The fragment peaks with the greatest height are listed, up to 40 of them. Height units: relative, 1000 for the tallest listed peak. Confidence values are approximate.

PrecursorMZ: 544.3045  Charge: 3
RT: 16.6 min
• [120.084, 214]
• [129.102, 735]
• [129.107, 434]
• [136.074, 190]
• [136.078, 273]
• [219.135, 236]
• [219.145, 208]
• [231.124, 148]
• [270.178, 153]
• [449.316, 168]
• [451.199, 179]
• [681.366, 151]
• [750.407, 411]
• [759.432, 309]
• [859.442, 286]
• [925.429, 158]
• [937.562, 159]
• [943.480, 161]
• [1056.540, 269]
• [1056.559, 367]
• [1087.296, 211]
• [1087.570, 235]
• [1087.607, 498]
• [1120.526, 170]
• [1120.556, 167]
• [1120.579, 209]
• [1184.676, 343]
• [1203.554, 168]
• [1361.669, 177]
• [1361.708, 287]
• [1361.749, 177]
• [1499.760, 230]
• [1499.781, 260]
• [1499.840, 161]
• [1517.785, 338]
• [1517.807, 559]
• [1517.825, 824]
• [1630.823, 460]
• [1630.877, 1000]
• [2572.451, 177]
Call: IGVLKNM[Oxidation]SQRIGGEL (confidence 0.90)
Elemental formula: C69H123N21O22S
Precursor mass error: +2.7 ppm
Share of listed intensity explained: 32%
Backbone bonds with an ion: 5 of 14
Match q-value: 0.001
Protein match: Syntaxin-6 (STX6, O43752)
Species: Homo sapiens
Stretches of unproven order: G2-V3, L4-K5, N6-S8, Q9-E14
Matched peaks:
• [120.084, 214] <n/a>
• [129.102, 735] <n/a>
• [129.107, 434] <n/a>
• [136.074, 190] <n/a>
• [136.078, 273] <n/a>
• [219.135, 236] <n/a>
• [219.145, 208] <n/a>
• [231.124, 148] <n/a>
• [270.178, 153] <b3>
• [449.316, 168] <n/a>
• [451.199, 179] <n/a>
• [681.366, 151] <y12(2+)>
• [750.407, 411] <b14(2+)>
• [759.432, 309] <y14(2+)>
• [859.442, 286] <b8>
• [925.429, 158] <n/a>
• [937.562, 159] <n/a>
• [943.480, 161] <n/a>
• [1056.540, 269] <y10-CH4SO>
• [1056.559, 367] <n/a>
• [1087.296, 211] <n/a>
• [1087.570, 235] <n/a>
• [1087.607, 498] <n/a>
• [1120.526, 170] <n/a>
• [1120.556, 167] <y10>
• [1120.579, 209] <n/a>
• [1184.676, 343] <n/a>
• [1203.554, 168] <n/a>
• [1361.669, 177] <n/a>
• [1361.708, 287] <y12>
• [1361.749, 177] <n/a>
• [1499.760, 230] <n/a>
• [1499.781, 260] <b14>
• [1499.840, 161] <n/a>
• [1517.785, 338] <n/a>
• [1517.807, 559] <y14>
• [1517.825, 824] <n/a>
• [1630.823, 460] <n/a>
• [1630.877, 1000] <precursor>
• [2572.451, 177] <n/a>

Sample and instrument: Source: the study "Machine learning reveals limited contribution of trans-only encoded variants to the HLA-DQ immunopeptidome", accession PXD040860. Origin (species): Homo sapiens. Sample details: run type: fraction series; strain: IHW09100; material: HLA-homozygous B lymphoblastoid cells; medium: RPMI with 15% fetal bovine serum and sodium pyruvate; extract: HLA-DQ-bound peptides (SPVL3 antibody affinity eluate); fraction: RP-HPLC fraction 22. Note that the peptides were measured with no protease digestion. Instrument of acquisition: TripleTOF 5600.